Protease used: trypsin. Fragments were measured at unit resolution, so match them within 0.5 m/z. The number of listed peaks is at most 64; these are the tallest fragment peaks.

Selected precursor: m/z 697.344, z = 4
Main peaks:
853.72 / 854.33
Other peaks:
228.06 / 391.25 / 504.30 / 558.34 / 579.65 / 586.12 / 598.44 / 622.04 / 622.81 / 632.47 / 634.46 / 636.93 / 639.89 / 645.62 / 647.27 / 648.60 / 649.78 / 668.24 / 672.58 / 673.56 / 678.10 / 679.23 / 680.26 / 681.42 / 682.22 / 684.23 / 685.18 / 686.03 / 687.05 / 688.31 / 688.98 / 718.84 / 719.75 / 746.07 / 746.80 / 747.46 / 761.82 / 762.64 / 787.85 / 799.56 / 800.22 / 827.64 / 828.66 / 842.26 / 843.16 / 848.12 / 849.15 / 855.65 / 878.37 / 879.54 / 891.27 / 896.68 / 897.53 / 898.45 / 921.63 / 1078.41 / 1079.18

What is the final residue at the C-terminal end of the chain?
It is lysine (K).

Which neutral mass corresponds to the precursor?
The m/z less the proton mass (1.00728), all multiplied by 4, is 2785.347 Da.

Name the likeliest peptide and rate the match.
VQYLKPDTSTYFTSLAYEKEM[+15.9949]QK [very strong, 99%]

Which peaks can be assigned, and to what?
228.06: b2, 622.04: y10 2+, 639.89: b11-H2O 2+, 672.58: y11 2+, 679.23: y5, 746.07: y12 2+, 761.82: y19 3+, 799.56: y20 3+, 827.64: y13 2+, 848.12: y21-H2O 3+ or y21-NH3 3+, 853.72: y21 3+, 896.68: y22 3+

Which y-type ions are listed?
y5, y10, y11, y12, y13, y19, y20, y21 and y22.

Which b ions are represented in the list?
b2.

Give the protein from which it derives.
ABC transporter, substrate-binding protein (NCTC8181_00227, A0A7Z7P2E2, Streptococcus agalactiae), residues 120 to 142.